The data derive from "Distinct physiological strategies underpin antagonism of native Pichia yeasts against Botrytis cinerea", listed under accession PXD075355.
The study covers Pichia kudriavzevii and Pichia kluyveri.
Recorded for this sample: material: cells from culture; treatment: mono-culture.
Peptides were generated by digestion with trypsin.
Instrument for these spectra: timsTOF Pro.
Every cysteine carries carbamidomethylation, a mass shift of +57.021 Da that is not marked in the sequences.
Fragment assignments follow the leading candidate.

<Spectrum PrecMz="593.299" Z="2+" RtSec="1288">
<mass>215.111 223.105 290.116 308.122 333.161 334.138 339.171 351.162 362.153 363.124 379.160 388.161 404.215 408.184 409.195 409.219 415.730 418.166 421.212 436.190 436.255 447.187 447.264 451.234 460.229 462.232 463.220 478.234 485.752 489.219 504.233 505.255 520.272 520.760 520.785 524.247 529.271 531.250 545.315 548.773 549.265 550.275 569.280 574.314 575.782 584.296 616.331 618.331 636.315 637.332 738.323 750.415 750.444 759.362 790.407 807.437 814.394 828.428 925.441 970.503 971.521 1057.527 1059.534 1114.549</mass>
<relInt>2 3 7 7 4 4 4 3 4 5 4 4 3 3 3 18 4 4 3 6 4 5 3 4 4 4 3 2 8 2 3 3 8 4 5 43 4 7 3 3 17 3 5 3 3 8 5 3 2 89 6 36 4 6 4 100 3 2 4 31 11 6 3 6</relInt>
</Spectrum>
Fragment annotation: 409.219 [y3 +FSR], 524.247 [y4 +D], 637.332 [y5 +I], 750.415 [y6 +L], 807.437 [y7 +G], 404.215 [y7++], 970.503 [y8 +Y], 485.752 [y8++], 1057.527 [y9 +S], 529.271 [y9++], 1114.549 [y10 +G], 379.160 [b4], 436.190 [b5 +G], 549.265 [b6 +L], 790.407 [y7-NH3], 520.272 [y9-H2O++], 520.760 [y9-NH3++], 548.773 [y10-H2O++], 418.166 [b5-H2O], 531.250 [b6-H2O], 759.362 [b8-H2O], 584.296 [p-H2O++], 290.116 [internal-GSY-H2O], 308.122 [internal-GSY], 463.220 [internal-IDFS]
Peptide matches:
* AGSYGLIDFSR (prob. 0.99)
Modified residues: none
Protein match: Purine nucleoside permease (BOH78_0094, A0A099P6B4)
Position in protein: 308-318
Taxon: Pichia kudriavzevii
Stretches of unproven order: F9-R11